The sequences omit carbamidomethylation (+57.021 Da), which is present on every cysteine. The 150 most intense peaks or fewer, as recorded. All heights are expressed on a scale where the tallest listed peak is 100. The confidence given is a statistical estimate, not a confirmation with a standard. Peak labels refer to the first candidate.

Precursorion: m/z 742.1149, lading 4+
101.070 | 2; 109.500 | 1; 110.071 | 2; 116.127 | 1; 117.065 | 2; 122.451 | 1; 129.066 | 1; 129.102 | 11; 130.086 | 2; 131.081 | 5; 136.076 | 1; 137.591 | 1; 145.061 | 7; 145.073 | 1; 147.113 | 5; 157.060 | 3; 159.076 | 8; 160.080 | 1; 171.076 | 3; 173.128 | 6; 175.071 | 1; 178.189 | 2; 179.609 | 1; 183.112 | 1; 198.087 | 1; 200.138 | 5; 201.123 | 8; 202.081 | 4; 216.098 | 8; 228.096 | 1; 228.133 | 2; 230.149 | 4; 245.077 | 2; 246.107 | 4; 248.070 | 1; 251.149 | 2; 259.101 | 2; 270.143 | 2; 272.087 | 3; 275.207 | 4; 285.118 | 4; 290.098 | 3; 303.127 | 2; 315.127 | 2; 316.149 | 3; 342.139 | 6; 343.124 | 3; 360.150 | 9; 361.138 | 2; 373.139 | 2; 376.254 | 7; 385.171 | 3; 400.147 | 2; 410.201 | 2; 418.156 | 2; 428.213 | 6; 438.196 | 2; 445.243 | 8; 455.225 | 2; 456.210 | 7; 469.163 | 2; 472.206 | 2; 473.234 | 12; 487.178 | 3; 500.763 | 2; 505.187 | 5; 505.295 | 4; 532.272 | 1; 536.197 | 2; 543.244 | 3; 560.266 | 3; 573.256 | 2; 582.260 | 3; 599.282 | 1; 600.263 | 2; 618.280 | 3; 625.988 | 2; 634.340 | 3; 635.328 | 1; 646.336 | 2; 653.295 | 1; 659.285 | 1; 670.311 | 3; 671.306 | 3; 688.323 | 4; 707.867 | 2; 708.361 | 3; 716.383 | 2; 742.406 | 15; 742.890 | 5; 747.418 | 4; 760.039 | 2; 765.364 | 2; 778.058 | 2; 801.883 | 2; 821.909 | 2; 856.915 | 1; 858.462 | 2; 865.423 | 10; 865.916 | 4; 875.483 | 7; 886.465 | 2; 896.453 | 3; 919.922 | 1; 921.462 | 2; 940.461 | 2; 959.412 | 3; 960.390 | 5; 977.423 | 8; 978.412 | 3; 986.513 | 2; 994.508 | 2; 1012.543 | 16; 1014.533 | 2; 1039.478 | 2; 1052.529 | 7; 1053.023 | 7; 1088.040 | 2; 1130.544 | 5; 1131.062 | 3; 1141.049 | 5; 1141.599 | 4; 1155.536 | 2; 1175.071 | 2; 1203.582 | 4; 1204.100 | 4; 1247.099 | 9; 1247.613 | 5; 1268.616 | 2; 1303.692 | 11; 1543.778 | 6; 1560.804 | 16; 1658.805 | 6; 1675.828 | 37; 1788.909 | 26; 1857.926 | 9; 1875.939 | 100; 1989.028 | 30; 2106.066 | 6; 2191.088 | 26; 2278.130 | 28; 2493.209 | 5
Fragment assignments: y1 = 147.113 | y2 = 275.207 | y3 = 376.254 | y4 = 505.295 | y5 = 634.340 | y6 = 747.418 | y7 = 875.483 | y8 = 1012.543 | y10 = 1303.692 | y11^2 = 716.383 | y12 = 1560.804 | y13 = 1675.828 | y14 = 1788.909 | y15 = 1875.939 | y15^3 = 625.988 | y16 = 1989.028 | y17^2 = 1052.529 | y18 = 2191.088 | y19 = 2278.130 | y19^3 = 760.039 | y20^2 = 1175.071 | y21^2 = 1203.582 | y22 = 2493.209 | y22^2 = 1247.099 | b2 = 159.076 | b3 = 246.107 | b4 = 360.150 | b5 = 473.234 | b6 = 560.266 | b8 = 688.323 | b11 = 977.423 | b26^3 = 940.461 | y1-18 = 129.102 | y1-17 = 130.086 | y7-17 = 858.462 | y11-17^2 = 707.867 | y12-17 = 1543.778 | y13-17 = 1658.805 | y15-18 = 1857.926 | y16-17^2 = 986.513 | y19-18^2 = 1130.544 | y19-17^2 = 1131.062 | b3-18 = 228.096 | b4-18 = 342.139 | b4-17 = 343.124 | b5-18 = 455.225 | b5-17 = 456.210 | b6-17 = 543.244 | b7-18 = 599.282 | b7-17 = 600.263 | b8-18 = 670.311 | b8-17 = 671.306 | b11-18 = 959.412 | b11-17 = 960.390 | a2 = 131.081 | a6 = 532.272 | int GS-28 = 117.065 | int GA = 129.066 | int GS = 145.061 | int SS-18 = 157.060 | int IS-28 = 173.128 | int SS = 175.071 | int IS-18 = 183.112 | int SGA-18 = 198.087 | int NI-28 = 200.138 | int IS = 201.123 | int SN = 202.081 | int SGA = 216.098 | int NI = 228.133 | int TK = 230.149 | int DE = 245.077 | int GSN = 259.101 | int SSD-18 = 272.087 | int SSD = 290.098 | int SGAS = 303.127 | int SDI = 316.149 | int ASSD = 361.138 | int DEQY = 536.197 | imm. Q = 101.070 | imm. H = 110.071 | imm. Y = 136.076 | b2+i = 160.080 | y17^2+i = 1053.023
Best match: TGSNISGASSDISLDEQYKHQLEETKK
Confidence in the match: secure
Observed mass: 2964.430 Da
Order not shown by the fragments: T1-G2, Y18-K19

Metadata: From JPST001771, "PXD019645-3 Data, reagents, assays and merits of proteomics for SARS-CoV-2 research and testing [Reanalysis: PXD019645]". Sample conditions: material: cells. Proteolytic enzyme: trypsin. Instrument used: Orbitrap Fusion Lumos.